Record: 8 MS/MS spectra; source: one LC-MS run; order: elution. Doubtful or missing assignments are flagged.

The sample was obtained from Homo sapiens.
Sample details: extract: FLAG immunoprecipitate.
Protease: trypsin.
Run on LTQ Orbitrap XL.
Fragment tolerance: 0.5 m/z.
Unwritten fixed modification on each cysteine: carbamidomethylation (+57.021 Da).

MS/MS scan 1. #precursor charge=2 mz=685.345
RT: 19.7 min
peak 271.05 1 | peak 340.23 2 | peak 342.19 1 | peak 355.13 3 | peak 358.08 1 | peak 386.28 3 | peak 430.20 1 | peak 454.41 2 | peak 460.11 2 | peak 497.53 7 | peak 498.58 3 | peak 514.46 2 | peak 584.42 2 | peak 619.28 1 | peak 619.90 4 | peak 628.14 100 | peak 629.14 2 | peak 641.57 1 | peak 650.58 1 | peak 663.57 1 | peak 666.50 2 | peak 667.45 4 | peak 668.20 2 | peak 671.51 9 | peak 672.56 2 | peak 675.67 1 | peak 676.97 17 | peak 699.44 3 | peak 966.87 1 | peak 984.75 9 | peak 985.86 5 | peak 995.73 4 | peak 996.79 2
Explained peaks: 628.14 y13^2 | 671.51 b6 | 984.75 y10 | 497.53 b5-18 | 985.86 y10 iso1 | 699.44 y8 | 386.28 b4 | 498.58 b5-18 iso1 | 672.56 b6 iso1
Candidate peptides:
1. DAQAERAAAANGPK (toss-up)

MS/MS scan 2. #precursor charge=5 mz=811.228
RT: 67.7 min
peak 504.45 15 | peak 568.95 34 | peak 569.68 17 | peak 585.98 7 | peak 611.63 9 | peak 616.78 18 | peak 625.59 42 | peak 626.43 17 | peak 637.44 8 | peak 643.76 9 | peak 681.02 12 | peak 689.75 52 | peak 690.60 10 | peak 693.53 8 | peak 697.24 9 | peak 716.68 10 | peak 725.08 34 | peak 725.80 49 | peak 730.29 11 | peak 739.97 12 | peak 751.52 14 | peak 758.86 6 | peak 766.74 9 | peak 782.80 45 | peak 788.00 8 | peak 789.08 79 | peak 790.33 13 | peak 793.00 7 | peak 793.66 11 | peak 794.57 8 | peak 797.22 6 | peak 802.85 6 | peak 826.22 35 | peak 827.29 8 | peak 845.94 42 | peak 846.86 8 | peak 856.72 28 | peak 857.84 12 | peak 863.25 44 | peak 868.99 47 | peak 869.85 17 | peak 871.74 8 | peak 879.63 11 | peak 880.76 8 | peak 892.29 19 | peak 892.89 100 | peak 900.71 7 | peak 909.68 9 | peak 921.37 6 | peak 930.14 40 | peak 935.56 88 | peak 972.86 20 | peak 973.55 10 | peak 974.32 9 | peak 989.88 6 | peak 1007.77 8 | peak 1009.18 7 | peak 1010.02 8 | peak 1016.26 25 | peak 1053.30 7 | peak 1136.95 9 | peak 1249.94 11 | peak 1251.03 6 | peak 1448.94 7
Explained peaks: none
Candidate peptides: unknown

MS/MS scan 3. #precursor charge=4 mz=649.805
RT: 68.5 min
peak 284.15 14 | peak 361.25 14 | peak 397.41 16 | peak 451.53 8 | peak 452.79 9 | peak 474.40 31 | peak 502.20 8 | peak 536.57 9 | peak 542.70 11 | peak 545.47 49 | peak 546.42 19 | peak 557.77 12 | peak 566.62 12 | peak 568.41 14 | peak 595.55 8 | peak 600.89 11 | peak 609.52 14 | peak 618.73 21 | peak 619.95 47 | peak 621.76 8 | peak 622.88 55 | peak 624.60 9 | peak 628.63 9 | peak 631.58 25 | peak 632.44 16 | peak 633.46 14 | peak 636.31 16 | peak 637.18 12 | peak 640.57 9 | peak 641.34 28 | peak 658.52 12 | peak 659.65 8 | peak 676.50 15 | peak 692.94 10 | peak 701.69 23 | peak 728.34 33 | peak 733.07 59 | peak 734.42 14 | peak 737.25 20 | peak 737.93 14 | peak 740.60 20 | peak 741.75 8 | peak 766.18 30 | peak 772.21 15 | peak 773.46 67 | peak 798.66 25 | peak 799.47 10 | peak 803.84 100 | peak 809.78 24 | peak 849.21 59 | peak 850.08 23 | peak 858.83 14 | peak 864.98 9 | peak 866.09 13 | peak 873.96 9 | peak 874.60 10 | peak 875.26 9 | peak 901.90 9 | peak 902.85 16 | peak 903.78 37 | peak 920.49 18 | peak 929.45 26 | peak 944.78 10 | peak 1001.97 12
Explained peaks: 849.21 y15^2 | 733.07 y13^2 | 619.95 y16^3 | 641.34 b6 | 798.66 y14^2 | 618.73 y11^2 | 740.60 b7 | 397.41 b4 | 284.15 b3 | 741.75 b7 iso1
Candidate peptides:
1. AVLIDEVCTMNDGPHSALYTMMK (very likely)
Molecular formula: C110H178N28O36S4
Source protein: Pumilio homolog 1 (PUM1, Q14671)
Protein positions: 1095-1117
Stretches of unproven order: A1-L3, D5-E6, N11-D12, G13-K23

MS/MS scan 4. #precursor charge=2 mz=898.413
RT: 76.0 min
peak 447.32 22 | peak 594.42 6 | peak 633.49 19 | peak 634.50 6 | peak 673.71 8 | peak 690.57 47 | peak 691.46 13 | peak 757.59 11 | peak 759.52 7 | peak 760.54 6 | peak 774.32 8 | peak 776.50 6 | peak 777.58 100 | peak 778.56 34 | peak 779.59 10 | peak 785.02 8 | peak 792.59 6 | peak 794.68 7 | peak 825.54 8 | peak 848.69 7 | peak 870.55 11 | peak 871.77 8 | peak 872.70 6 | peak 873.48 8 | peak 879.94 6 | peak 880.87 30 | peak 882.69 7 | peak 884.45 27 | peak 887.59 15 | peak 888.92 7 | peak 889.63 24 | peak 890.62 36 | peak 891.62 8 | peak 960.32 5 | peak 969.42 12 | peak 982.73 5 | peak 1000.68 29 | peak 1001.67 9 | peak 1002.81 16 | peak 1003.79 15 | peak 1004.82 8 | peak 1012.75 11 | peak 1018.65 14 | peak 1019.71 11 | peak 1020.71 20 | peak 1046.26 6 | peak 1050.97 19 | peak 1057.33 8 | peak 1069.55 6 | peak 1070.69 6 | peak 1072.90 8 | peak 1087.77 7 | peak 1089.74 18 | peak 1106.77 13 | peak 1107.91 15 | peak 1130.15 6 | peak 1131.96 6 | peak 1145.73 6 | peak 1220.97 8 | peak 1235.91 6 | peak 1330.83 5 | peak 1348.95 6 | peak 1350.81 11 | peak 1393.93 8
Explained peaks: 777.58 y7 | 690.57 b6 | 890.62 y8 | 778.56 y7 iso1 | 889.63 precursor-18^2 | 447.32 y4 | 1089.74 y10-17 | 691.46 b6 iso1 | 1106.77 y10 | 891.62 y8 iso1 | 759.52 y7-18
Candidate peptides:
1. LCSTLDDTIGICNEGK (very likely)
Molecular formula: C72H122N20O29S2
Source protein: Beta-defensin 130A (DEFB130A, P0DP74)
Protein positions: 42-57
Stretches of unproven order: L1-D6, D7-T8, G10-C12, N13-K16

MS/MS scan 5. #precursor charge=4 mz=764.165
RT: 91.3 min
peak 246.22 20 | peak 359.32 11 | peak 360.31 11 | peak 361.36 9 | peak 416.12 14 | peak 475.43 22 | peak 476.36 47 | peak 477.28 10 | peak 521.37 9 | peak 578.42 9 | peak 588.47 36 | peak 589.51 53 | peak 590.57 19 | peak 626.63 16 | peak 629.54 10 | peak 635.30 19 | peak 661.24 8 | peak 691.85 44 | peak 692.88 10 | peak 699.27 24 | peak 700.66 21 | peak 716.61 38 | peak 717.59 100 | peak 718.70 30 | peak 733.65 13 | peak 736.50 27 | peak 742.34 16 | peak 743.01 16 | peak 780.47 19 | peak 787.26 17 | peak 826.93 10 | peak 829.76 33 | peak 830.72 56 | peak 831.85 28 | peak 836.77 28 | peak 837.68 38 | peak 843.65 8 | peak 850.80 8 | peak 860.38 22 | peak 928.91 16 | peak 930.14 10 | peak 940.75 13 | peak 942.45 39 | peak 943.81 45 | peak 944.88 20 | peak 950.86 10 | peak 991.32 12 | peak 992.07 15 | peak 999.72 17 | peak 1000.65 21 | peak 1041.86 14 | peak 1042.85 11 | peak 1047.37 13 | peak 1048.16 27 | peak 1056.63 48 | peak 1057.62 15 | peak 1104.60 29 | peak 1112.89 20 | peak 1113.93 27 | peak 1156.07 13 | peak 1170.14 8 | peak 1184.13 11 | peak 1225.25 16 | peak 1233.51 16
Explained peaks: 716.61 y6 or b13^2 | 588.47 y5 | 829.76 y7 | 475.43 y4 | 578.42 y10^2
Candidate peptides:
1. FM[Oxidation]TLDPVSQDALPPKQNPQTLQLISKK (very likely)
Molecular formula: C136H225N35O42S
Source protein: Mediator of RNA polymerase II transcription subunit 17 (MED17, Q9NVC6)
Protein positions: 124-150
Stretches of unproven order: F1-N17, P18-T20, L21-Q22, I24-K27

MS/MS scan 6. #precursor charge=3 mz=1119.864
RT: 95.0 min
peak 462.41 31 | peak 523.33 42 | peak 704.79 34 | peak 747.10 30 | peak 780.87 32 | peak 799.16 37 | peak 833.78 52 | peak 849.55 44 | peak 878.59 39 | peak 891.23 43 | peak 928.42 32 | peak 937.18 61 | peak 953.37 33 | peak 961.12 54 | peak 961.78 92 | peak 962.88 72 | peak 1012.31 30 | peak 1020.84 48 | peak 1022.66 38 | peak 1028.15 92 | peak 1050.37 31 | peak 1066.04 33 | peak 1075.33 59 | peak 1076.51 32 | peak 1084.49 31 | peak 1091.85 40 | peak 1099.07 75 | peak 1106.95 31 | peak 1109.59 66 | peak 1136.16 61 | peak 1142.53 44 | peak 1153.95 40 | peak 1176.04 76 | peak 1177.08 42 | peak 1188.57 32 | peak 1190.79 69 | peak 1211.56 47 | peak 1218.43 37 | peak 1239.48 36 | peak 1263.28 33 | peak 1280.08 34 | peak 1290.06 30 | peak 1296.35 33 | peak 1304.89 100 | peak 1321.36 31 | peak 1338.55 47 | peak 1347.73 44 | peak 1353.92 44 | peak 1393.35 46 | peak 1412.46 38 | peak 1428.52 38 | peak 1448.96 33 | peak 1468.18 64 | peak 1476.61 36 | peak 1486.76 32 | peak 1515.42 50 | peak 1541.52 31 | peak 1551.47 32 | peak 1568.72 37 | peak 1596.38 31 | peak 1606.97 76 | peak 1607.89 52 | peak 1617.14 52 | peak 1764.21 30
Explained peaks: 1304.89 y11 | 961.78 y8 | 1176.04 y10 | 962.88 y8 iso1 | 1468.18 y12 | 833.78 y7 | 1177.08 y10 iso1 | 704.79 y6 | 1448.96 b24^2 | 1263.28 b21^2 | 1296.35 y21^2 | 462.41 y4
Candidate peptides:
1. [Gln->pyro-Glu]-QVLDNLTM[Oxidation]EKSDLEM[Oxidation]QYETLQEELMALK (very likely)
Molecular formula: C143H233N33O53S3
Source protein: Keratin, type I cytoskeletal 9 (KRT9, P35527)
Protein positions: 262-289
Stretches of unproven order: Q1-T7, M8-Q16, T19-L20, E23-L24, M25-K28

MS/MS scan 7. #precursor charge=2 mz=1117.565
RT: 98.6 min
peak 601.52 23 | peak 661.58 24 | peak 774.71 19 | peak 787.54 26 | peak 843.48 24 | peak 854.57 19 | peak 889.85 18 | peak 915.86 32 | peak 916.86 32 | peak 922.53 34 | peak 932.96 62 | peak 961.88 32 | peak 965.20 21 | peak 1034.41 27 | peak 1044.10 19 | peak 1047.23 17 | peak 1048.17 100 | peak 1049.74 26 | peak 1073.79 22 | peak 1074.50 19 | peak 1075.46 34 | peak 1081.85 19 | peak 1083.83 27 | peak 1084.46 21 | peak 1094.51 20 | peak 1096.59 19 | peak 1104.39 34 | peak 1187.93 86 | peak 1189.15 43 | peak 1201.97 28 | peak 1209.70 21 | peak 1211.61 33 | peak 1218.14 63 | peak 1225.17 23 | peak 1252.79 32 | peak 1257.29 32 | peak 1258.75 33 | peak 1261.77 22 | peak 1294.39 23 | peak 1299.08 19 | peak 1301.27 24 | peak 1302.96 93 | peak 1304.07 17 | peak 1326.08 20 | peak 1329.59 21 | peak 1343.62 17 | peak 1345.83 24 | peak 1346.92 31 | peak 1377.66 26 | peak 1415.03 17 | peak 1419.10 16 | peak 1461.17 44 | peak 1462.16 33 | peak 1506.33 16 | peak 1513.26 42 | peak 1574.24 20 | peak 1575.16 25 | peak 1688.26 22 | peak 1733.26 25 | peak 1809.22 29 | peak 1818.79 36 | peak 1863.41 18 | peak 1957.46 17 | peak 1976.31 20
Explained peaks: 1302.96 b12 | 1187.93 b11 | 932.96 y8 | 1461.17 y13 | 1513.26 b14 | 1462.16 y13 iso1 | 1733.26 b16 | 1345.83 y12 | 661.58 b6 | 1574.24 y14 | 774.71 b7 | 889.85 b8 | 1304.07 b12 iso1
Candidate peptides:
1. ESSLMLLDQGLDPLGYEIQL (very likely)
Molecular formula: C99H160N22O34S
Source protein: Nuclear pore complex protein Nup107 (NUP107, P57740)
Protein positions: 906-925
Stretches of unproven order: E1-L6, Q9-L11, P13-L14, G15-Y16, E17-L20

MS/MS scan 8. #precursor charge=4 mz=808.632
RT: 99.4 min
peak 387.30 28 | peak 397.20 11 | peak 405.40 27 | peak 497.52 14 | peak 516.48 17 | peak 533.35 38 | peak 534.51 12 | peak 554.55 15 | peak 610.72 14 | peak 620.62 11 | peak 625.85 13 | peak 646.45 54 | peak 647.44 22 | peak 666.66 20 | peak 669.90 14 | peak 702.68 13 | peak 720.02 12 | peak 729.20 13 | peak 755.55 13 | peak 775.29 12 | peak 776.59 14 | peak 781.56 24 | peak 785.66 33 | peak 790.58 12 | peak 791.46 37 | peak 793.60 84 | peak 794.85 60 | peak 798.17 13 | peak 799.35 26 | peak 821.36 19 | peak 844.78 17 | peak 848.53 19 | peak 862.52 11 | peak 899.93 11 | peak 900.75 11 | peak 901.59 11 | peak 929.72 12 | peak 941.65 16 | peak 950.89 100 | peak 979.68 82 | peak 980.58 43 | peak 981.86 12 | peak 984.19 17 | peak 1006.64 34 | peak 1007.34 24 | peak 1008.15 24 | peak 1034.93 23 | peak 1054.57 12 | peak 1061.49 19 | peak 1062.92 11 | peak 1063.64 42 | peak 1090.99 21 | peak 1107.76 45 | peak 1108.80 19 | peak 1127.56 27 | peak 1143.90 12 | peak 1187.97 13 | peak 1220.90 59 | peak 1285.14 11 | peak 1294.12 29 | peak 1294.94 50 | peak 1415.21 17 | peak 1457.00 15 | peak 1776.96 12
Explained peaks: 793.60 y6 | 979.68 y7 | 1220.90 y9 | 646.45 y5 | 1107.76 y8 | 980.58 y7 iso1 | 533.35 y4 | 1006.64 b18^2 | 785.66 b14^2 | 387.30 y3-18 | 405.40 y3 | 647.44 y5 iso1 | 1108.80 y8 iso1 | 1061.49 y17^2 | 516.48 y4-17 | 554.55 y8^2 | 776.59 y6-17 or b14-18^2 | 729.20 b13^2 | 534.51 y4 iso1 | 929.72 y23^3 | 720.02 b13-18^2
Candidate peptides:
1. DAMQYASESKDTELAEELLQWFLQEEK (very likely)
Molecular formula: C142H215N33O51S
Source protein: Clathrin heavy chain 1 (CLTC, Q00610)
Protein positions: 1536-1562
Stretches of unproven order: D1-Q4, Y5-K10, D11-E13, A15-L18, E25-K27